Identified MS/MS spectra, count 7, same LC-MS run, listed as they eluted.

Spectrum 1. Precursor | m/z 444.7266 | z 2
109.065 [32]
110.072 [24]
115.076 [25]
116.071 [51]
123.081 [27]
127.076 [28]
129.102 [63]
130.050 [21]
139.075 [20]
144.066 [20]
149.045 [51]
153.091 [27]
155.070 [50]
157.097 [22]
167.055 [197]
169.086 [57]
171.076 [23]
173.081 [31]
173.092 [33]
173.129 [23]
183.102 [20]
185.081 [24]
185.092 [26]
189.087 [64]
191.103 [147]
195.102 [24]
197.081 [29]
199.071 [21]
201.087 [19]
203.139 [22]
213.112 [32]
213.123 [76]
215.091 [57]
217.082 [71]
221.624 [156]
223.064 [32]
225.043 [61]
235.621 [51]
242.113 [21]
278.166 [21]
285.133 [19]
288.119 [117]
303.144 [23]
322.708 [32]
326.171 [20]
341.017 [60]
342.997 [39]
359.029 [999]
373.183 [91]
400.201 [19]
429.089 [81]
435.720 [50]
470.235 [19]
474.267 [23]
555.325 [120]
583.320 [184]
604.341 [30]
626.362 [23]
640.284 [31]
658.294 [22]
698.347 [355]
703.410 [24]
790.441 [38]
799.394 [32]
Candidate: RESPIDTA
Certainty: 98%
Also possible: none found
PTMs: none
Bond coverage: 5 of 7
Order not fixed by the main ion series: R1-S3
Identified fragments:
191.10 → y2
373.18 → b3
470.24 → b4
235.62 → b4^2+
583.32 → b5
698.35 → b6
799.39 → b7
400.20 → b7^2+
173.09 → y2-18
288.12 → y3-18
555.33 → a5
435.72 → parent-18^2+
326.17 → int PID

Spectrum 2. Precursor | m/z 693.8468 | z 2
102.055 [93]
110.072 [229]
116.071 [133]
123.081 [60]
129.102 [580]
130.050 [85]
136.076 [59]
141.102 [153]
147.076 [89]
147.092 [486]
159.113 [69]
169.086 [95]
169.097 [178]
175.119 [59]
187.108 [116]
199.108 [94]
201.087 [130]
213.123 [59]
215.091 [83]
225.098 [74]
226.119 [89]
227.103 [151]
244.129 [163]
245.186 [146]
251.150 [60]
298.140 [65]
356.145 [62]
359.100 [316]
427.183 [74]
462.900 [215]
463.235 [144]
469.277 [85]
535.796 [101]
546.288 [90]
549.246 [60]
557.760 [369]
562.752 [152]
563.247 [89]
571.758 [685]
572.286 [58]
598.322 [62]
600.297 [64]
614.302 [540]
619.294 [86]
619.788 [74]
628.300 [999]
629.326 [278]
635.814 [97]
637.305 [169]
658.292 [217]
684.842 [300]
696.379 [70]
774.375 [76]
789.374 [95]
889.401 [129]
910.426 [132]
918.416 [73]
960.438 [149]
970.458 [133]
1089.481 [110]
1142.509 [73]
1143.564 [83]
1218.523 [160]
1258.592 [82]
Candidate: KDSSKQDESHLL
Certainty: 99%
Also possible: none found
PTMs: none
Bond coverage: 7 of 11
Order not fixed by the main ion series: S3-K5, Q6-D7, S9-H10
Identified fragments:
245.19 → y2
469.28 → y4
598.32 → y5
1143.56 → y10
572.29 → y10^2+
1258.59 → y11
244.13 → b2
546.29 → b5
789.37 → b7
918.42 → b8
1142.51 → b10
571.76 → b10^2+
628.30 → b11^2+
226.12 → b2-18
227.10 → b2-17
562.75 → b10-18^2+
563.25 → b10-17^2+
619.29 → b11-18^2+
619.79 → b11-17^2+
684.84 → parent-18^2+
102.06 → E immonium
110.07 → H immonium

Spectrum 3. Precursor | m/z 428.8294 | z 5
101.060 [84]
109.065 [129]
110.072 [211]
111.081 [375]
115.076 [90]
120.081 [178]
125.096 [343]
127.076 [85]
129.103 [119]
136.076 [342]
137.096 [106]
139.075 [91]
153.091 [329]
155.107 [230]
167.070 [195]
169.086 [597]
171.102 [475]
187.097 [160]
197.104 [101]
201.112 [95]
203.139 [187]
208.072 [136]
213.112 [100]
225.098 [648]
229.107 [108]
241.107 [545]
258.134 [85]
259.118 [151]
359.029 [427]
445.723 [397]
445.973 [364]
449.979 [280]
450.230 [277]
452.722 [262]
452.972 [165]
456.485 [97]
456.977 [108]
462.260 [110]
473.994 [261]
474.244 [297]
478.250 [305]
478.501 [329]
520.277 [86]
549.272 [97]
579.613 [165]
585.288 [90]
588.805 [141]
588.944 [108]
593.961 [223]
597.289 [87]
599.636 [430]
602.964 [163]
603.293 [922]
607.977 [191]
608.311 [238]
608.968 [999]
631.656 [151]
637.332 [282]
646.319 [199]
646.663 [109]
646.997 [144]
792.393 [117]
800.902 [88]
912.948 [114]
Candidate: SHQKRAPSFHDKYGNAILA
Certainty: 90%
Also possible: none found
PTMs: none
Bond coverage: 8 of 18
Order not fixed by the main ion series: S1-H2, Q3-A6, P7-F9, K12-N15, L18-A19
Identified fragments:
203.14 → y2
478.25 → y13^3+
225.10 → b2
520.28 → b9^2+
588.81 → b10^2+
646.32 → b11^2+
585.29 → b15^3+
912.95 → b16^2+
608.97 → b16^3+
646.66 → b17^3+
474.24 → y9-17^2+
197.10 → a2
110.07 → H immonium
120.08 → F immonium
136.08 → Y immonium
647.00 → b17^3+ isotope

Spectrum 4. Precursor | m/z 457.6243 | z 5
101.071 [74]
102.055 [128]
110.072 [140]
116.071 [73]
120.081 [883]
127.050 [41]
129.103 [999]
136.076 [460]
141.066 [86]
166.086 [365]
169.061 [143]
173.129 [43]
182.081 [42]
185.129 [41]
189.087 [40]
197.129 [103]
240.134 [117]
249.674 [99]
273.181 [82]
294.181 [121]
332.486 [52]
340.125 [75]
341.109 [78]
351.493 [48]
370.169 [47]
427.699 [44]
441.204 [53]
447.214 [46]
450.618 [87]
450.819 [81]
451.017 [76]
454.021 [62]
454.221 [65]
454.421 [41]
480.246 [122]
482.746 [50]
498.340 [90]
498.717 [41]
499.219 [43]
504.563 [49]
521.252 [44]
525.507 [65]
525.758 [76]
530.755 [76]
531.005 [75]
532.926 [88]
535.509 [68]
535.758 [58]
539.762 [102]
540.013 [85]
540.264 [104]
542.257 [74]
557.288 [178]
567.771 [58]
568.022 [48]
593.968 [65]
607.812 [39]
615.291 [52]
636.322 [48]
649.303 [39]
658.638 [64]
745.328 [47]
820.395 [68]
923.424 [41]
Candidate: QGGDFTRHNGTGGRSIYGEKF
Certainty: 90%
Also possible: none found
PTMs: none
Bond coverage: 7 of 20
Order not fixed by the main ion series: Q1-F5, T6-N9, G12-Y17, G18-E19
Identified fragments:
166.09 → y1
294.18 → y2
480.25 → y4
557.29 → y10^2+
607.81 → y11^2+
636.32 → y12^2+
593.97 → y16^3+
169.06 → b2-17
340.13 → b4-18
341.11 → b4-17
745.33 → b7-17
441.20 → b8-18^2+
498.72 → b9-17^2+
101.07 → a1
454.02 → parent-18^5+
454.22 → parent-17^5+
102.06 → E immonium
110.07 → H immonium
120.08 → F immonium
136.08 → Y immonium
454.42 → parent-17^5+ isotope
499.22 → b9-17^2+ isotope

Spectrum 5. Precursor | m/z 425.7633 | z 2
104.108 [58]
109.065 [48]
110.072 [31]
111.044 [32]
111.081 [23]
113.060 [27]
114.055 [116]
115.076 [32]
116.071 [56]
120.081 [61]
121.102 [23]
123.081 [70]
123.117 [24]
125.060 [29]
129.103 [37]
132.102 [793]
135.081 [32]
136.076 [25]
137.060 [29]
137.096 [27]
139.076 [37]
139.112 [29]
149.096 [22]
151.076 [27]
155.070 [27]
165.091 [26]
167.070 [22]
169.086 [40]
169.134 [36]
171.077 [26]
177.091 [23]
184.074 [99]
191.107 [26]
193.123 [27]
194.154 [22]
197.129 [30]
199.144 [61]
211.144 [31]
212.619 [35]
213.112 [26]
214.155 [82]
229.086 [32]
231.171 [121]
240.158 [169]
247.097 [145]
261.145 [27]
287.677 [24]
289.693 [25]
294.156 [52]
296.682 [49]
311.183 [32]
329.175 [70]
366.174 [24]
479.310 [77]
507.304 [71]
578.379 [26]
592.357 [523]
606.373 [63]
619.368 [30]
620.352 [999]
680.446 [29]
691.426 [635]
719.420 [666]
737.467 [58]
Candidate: [+42.0106]-AGPRPVVL
Certainty: 99%
Also possible: none found
PTMs: acetylation on the N-terminus
Bond coverage: 6 of 7
Order not fixed by the main ion series: P3-R4
Identified fragments:
132.10 → y1
231.17 → y2
680.45 → y6
737.47 → y7
114.06 → b1
171.08 → b2
212.62 → b4^2+
261.15 → b5^2+
620.35 → b6
719.42 → b7
592.36 → a6
691.43 → a7
169.13 → int PV-28
197.13 → int PV
199.14 → int VV
311.18 → int GPR

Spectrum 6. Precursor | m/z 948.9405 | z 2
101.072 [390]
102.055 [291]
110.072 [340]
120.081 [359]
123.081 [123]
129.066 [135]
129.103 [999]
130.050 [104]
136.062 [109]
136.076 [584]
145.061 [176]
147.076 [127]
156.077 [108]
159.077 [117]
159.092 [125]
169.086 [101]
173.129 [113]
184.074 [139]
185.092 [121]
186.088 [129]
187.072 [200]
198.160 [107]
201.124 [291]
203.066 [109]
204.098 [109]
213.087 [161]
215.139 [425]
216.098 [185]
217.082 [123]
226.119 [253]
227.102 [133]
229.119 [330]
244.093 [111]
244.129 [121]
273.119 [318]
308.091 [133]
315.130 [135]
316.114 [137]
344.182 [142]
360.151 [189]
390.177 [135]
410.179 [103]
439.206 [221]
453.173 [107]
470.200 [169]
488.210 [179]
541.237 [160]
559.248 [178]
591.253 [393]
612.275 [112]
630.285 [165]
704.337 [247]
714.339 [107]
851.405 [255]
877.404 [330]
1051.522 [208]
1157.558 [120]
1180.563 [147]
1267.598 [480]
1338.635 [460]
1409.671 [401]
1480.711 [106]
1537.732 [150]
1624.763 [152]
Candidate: SGQSGAAASESLFISNHAY
Certainty: 99%
Also possible: none found
PTMs: none
Bond coverage: 13 of 18
Order not fixed by the main ion series: S1-G2, S11-L12, S15-N16, H17-Y19
Identified fragments:
390.18 → y3
591.25 → y5
704.34 → y6
851.41 → y7
1051.52 → y9
1180.56 → y10
1267.60 → y11
1338.64 → y12
1409.67 → y13
1480.71 → y14
1537.73 → y15
1624.76 → y16
145.06 → b2
273.12 → b3
360.15 → b4
488.21 → b6
559.25 → b7
630.29 → b8
470.20 → b6-18
541.24 → b7-18
612.28 → b8-18
129.07 → int GA
159.08 → int AS
173.13 → int SL-28
186.09 → int GQ
201.12 → int SL
216.10 → int QS
217.08 → int SE
410.18 → int SNHA
101.07 → Q immonium
102.06 → E immonium
110.07 → H immonium
120.08 → F immonium
136.08 → Y immonium

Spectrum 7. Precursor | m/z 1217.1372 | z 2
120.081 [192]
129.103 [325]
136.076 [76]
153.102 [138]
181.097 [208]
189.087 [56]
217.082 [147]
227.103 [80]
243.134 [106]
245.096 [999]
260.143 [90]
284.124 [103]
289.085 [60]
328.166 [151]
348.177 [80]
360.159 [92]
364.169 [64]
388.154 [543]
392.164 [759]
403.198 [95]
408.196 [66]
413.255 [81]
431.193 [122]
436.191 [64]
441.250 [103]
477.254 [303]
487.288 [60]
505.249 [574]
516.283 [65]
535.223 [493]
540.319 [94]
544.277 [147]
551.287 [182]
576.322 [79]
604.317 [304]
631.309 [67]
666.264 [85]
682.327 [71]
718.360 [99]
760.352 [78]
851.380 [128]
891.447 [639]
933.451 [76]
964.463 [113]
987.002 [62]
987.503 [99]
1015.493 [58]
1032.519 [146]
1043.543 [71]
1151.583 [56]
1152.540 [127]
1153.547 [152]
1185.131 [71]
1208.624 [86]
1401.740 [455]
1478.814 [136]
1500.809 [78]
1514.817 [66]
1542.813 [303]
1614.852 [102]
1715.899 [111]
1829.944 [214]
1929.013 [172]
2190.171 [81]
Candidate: PM[+15.9949]FIVNTNVPRASVPEGFLSEL
Certainty: 99%
Also possible: none found
PTMs: oxidation on M2
Bond coverage: 12 of 21
Order not fixed by the main ion series: P1-M2, P10-V14, P15-F18, S20-E21
Identified fragments:
348.18 → y3
891.45 → y8
1401.74 → y13
1500.81 → y14
1614.85 → y15
1715.90 → y16
1829.94 → y17
1929.01 → y18
245.10 → b2
392.16 → b3
505.25 → b4
604.32 → b5
718.36 → b6
933.45 → b8
1032.52 → b9
1542.81 → b14
987.00 → b18^2+
1043.54 → b19^2+
1151.58 → b21^2+
243.13 → y2-18
181.10 → b2-64
328.17 → b3-64
441.25 → b4-64
540.32 → b5-64
1015.49 → b9-17
1478.81 → b14-64
364.17 → a3
477.25 → a4
576.32 → a5
1514.82 → a14
1185.13 → parent-64^2+
1208.62 → parent-17^2+
189.09 → int SE-28
217.08 → int SE
227.10 → int PE
284.12 → int PEG
408.20 → int M[+15.9949]FI
431.19 → int PEGF
544.28 → int PEGFL
631.31 → int PEGFLS
120.08 → F immonium
987.50 → b18^2+ isotope

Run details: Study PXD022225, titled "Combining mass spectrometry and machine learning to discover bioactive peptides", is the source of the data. The sample analysed here came from Mus musculus. Conditions of this sample: material: brain; strain: C57BL/KS; genotype: Lepr db/+; health: lean control; time: age 15 weeks. Digestion protocol: none (no protease). Fragmented using HCD.